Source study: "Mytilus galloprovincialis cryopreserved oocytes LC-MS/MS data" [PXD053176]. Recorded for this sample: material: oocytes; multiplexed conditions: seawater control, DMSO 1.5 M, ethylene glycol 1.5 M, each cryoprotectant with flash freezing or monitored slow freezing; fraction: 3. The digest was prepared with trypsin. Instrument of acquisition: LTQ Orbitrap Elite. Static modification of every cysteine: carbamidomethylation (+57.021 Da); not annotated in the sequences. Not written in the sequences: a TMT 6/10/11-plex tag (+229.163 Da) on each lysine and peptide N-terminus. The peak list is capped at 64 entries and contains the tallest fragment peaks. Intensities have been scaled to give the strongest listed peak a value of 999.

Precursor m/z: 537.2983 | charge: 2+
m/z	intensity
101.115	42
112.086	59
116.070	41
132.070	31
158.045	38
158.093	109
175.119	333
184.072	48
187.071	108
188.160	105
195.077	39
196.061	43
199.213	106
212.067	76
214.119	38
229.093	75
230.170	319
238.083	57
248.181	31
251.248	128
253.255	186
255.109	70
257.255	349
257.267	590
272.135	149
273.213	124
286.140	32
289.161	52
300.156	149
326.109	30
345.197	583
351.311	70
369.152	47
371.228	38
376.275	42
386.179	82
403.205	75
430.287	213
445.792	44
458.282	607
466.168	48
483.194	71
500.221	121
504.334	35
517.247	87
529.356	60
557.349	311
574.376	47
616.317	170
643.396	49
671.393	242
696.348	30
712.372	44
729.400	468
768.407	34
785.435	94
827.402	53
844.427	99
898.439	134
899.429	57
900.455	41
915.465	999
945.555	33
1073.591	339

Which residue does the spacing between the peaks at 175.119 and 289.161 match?
The distance between the peaks is 114.042, which fits the residue mass of asparagine (N), 114.043.

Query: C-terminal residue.
R, arginine.

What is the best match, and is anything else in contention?
DIVNNNR
Est. probability: 0.99

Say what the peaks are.
- 112.09: immonium R-NH3
- 158.09: y1-NH3
- 175.12: y1
- 214.12: internal VN
- 229.09: internal NN
- 230.17: cleaved tag
- 272.14: y2-NH3
- 289.16: y2
- 345.20: b1
- 386.18: y3-NH3
- 403.21: y3
- 430.29: a2
- 458.28: b2
- 500.22: y4-NH3
- 517.25: y4
- 529.36: a3
- 557.35: b3
- 616.32: y5
- 643.40: a4
- 671.39: b4
- 712.37: y6-NH3
- 729.40: y6
- 768.41: b5-NH3
- 785.44: b5
- 1073.59: p